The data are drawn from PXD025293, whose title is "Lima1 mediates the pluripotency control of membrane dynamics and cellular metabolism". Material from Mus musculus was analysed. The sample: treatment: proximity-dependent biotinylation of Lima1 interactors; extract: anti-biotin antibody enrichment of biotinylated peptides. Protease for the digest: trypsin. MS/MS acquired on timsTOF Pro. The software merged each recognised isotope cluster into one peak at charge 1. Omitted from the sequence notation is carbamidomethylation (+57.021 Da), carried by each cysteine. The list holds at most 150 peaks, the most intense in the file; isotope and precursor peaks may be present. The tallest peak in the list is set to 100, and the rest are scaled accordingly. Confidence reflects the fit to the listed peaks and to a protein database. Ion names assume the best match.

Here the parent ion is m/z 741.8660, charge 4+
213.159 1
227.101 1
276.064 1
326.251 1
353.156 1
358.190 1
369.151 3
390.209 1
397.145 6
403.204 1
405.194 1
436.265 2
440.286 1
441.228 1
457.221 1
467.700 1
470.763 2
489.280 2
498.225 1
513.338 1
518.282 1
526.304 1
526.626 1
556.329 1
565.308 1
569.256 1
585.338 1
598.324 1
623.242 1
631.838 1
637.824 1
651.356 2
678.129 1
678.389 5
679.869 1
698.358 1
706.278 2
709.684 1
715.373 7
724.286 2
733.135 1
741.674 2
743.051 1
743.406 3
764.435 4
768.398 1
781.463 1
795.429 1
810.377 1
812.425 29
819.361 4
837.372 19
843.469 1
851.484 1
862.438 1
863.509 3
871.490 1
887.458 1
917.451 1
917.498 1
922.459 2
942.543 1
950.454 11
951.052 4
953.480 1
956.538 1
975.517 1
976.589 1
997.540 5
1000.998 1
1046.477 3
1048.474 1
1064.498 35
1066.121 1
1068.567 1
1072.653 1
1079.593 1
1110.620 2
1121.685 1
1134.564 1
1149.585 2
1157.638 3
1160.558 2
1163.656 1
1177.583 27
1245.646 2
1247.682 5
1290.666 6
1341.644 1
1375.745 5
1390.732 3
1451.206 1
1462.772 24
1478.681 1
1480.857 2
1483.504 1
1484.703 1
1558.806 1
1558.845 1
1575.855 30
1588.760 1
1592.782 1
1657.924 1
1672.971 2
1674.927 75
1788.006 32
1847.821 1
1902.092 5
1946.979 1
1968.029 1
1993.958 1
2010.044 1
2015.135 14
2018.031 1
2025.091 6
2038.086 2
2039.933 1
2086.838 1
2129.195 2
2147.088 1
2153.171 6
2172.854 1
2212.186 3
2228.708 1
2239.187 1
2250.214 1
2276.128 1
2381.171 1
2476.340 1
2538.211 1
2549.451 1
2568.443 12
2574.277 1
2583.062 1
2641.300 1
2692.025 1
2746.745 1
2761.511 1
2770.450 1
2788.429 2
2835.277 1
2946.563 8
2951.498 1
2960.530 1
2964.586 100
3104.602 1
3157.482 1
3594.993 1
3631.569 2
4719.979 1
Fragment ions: 403.204 [y6++], 819.361 [b8+], 862.438 [y7+], 917.451 [y15++], 975.517 [y8+], 1000.998 [y17-NH3++], 1149.585 [y20-H2O++], 1341.644 [y11+], 1478.681 [y12+], 1946.979 [y16+], 2018.031 [y17+], 2574.277 [y22+]
Best match: M(+15.99)GSVEEAVQALIELHNHDLGENHHLR (0.35)